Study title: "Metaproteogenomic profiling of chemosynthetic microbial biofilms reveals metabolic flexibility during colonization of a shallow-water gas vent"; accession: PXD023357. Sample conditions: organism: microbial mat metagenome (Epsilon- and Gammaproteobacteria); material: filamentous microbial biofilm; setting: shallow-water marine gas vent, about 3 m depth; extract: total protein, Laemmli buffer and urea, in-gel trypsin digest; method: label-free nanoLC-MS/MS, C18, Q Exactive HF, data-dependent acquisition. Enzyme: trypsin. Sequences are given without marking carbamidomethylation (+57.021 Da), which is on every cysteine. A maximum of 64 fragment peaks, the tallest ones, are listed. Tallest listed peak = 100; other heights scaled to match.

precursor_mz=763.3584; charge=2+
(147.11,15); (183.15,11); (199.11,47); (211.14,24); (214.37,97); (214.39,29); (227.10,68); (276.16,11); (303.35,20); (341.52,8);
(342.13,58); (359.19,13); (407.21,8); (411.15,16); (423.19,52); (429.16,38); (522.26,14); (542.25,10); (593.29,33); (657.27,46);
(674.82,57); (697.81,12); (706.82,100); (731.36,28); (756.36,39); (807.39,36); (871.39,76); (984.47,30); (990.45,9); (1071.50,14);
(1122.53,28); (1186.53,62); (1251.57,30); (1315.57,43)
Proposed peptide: IPEDSIDYAVM[Oxidation]EK
Reliability: very strong, 99%
Modified residues: oxidation on M11 | Molecular formula: C66H104N14O25S | Theoretical neutral mass: 1524.7018 Da | Share of listed intensity explained: 84% | Precursor neutral mass: 1524.702 Da | Residues the ladder does not order: none
Annotated peaks: {"y12++": 706.82, "y7": 871.39, "int PE": 227.10, "y10": 1186.53, "int PED": 342.13, "y12-CH4SO++": 674.82, "y3": 423.19, "int PE-CO": 199.11, "int PEDSID": 657.27, "y11": 1315.57, "y6": 756.36, "int PEDS": 429.16, "y7-CH4SO": 807.39, "y5": 593.29, "y11-CH4SO": 1251.57, "y8": 984.47, "y10-CH4SO": 1122.53, "precursor-CH4SO++": 731.36, "b2": 211.14, "y1": 147.11, "y4": 522.26, "y9": 1071.50, "y3-CH4SO": 359.19, "y12-H2O++": 697.81, "y2": 276.16, "a2": 183.15, "b5": 542.25}